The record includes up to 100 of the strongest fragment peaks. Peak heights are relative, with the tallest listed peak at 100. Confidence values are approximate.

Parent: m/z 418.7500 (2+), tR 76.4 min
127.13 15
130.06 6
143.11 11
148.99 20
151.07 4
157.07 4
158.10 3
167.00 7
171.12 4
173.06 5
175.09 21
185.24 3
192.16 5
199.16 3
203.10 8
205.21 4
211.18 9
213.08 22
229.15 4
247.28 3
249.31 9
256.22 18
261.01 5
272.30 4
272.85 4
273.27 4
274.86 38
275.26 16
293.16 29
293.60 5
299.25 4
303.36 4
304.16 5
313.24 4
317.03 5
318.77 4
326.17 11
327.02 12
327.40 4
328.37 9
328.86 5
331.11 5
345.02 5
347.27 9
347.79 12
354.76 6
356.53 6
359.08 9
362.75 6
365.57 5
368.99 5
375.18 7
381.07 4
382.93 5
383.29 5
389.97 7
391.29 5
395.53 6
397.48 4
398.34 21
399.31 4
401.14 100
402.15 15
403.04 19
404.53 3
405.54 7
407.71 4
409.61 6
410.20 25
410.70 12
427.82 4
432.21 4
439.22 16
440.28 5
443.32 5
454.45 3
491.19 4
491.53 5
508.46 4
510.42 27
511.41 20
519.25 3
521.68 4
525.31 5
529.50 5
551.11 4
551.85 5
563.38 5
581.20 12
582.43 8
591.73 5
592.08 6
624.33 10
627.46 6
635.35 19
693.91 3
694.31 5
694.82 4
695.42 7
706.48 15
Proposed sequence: AALAAILGH
P(correct): 99%
Modifications: none | Formula: C38H65N11O10 | Theoretical neutral mass: 835.4916 Da | Matched intensity: 20% | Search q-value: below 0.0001 | Organism: Prymnesium parvum | Order taken from the database: G8-H9
Ions assigned: 213.08 y2, 326.17 y3, 439.22 y4, 510.42 y5, 581.20 y6, 347.79 y7++, 143.11 b2, 256.22 b3, 327.02 b4, 398.34 b5, 624.33 b7, 399.31 b5 iso1, 440.28 y4 iso1

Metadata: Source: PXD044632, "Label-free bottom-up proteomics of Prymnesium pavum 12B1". Sample origin: Prymnesium parvum. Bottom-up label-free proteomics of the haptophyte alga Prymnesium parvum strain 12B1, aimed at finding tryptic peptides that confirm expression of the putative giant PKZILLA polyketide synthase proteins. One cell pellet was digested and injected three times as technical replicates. Conditions of this sample: strain: 12B1; material: lyophilized cell pellet; extract: tryptic peptides (urea/SDS lysate). Protease for the digest: trypsin. Spectra from Orbitrap Fusion, fragmentation method CID. Fragment m/z values are accurate only to about 0.5.